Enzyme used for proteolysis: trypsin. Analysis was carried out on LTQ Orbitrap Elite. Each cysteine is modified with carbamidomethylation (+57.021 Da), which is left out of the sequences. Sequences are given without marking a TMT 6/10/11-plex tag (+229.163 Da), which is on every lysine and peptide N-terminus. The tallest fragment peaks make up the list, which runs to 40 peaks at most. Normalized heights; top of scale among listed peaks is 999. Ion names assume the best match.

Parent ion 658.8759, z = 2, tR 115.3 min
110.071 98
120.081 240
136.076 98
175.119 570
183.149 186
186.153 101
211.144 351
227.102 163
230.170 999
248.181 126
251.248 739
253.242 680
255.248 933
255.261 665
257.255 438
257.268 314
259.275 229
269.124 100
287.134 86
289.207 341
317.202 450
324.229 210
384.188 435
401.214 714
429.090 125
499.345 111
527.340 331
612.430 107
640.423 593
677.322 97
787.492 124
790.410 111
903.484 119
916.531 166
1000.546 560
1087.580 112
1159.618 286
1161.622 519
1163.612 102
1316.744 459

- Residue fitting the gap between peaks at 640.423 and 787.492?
  Observed difference: 147.069. Matching residue: phenylalanine (F). Residue mass: 147.068.

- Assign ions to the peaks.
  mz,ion
230.170,cleaved tag
401.214,y3
640.423,b4
175.119,y1
1000.546,y8
1316.744,parent
317.202,b1
384.188,y3-NH3
289.207,a1
527.340,b3
120.081,immonium F
324.229,int. PLL
916.531,b6
787.492,b5
499.345,a3
790.410,y6
612.430,a4
677.322,y5
287.134,y2-NH3

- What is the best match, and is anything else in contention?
  #1 SPLLFEPER, 0.99